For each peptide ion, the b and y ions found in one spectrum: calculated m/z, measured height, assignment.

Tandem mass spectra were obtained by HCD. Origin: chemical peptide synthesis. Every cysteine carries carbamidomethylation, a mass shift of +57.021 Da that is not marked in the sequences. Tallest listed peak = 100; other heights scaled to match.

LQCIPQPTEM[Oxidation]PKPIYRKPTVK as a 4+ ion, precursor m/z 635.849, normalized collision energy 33
147.113 5 y1
242.150 42 b2
402.181 35 b3
444.282 3 y4
491.959 1 y12³⁺
515.265 5 b4
551.343 3 y9²⁺
601.006 17 y15³⁺
663.916 6 y11²⁺
676.043 38 y17³⁺
713.738 2 y18³⁺
737.434 5 y12²⁺
740.376 2 b6
801.955 3 y13²⁺
852.479 4 y14²⁺
891.541 1 y7
901.006 100 y15²⁺
965.035 2 y16²⁺
1013.561 32 y17²⁺
1101.678 11 y9
1326.826 4 y11

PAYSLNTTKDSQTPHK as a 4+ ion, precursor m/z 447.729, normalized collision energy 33
147.113 38 y1
169.097 72 b2
191.116 8 y3²⁺
233.126 5 y6³⁺
241.640 5 y4²⁺
284.172 42 y2
332.160 41 b3
349.185 9 y6²⁺
381.224 100 y3
381.532 5 y10³⁺
406.698 6 y7²⁺
419.193 94 b4
470.746 32 y8²⁺
482.272 22 y4
521.270 36 y9²⁺
532.277 20 b5
546.272 8 b10²⁺
571.794 52 y10²⁺
589.788 13 b11²⁺
610.331 6 y5
628.815 33 y11²⁺
646.320 11 b6
685.357 17 y12²⁺
697.363 24 y6
728.873 42 y13²⁺
810.405 5 y14²⁺
812.390 45 y7
940.485 16 y8
1041.532 12 y9

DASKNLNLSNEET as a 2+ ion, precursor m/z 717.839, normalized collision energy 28
120.066 35 y1
187.071 26 b2
249.108 28 y2
274.103 10 b3
315.166 5 b6²⁺
372.188 7 b7²⁺
378.151 18 y3
402.198 9 b4
428.730 12 b8²⁺
472.246 6 b9²⁺
492.194 13 y4
516.241 19 b5
529.267 8 b10²⁺
579.226 24 y5
593.789 100 b11²⁺
629.325 63 b6
658.310 8 b12²⁺
692.310 16 y6
743.368 56 b7
806.353 11 y7
856.452 87 b8
943.484 33 b9
1057.527 27 b10
1161.575 4 y10
1186.570 31 b11
1248.607 5 y11
1315.612 4 b12

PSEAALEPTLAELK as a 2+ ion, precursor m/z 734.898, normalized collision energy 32
147.113 15 y1
185.092 34 b2
260.197 17 y2
314.135 45 b3
385.172 52 b4
389.239 9 y3
456.209 36 b5
460.277 17 y4
569.293 14 b6
573.361 9 y5
674.408 4 y6
698.336 15 b7
771.461 100 y7
900.504 39 y8
1009.520 2 b10
1013.588 41 y9
1084.625 35 y10
1155.662 24 y11
1209.600 2 b12
1284.705 11 y12
1371.737 17 y13

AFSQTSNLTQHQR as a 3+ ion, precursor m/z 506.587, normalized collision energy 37
175.119 23 y1
219.113 31 b2
220.622 3 y3²⁺
303.178 36 y2
306.145 4 b3
335.175 7 y5²⁺
391.717 7 y6²⁺
440.236 57 y3
448.738 8 y7²⁺
492.254 13 y8²⁺
542.778 20 y9²⁺
568.295 52 y4
608.291 2 b11²⁺
650.324 8 y11²⁺
669.343 100 y5
782.427 33 y6
896.470 33 y7
983.502 43 y8
1084.549 48 y9

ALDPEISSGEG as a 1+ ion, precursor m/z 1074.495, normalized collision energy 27
185.128 2 b2
205.082 1 y2
262.103 2 y3
300.155 10 b3
349.135 4 y4
397.208 5 b4
436.167 8 y5
526.251 63 b5
549.251 19 y6
639.335 100 b6
678.294 1 y7
726.367 37 b7
775.347 79 y8
813.399 17 b8
870.420 11 b9
890.374 10 y9
999.463 20 b10
1003.458 1 y10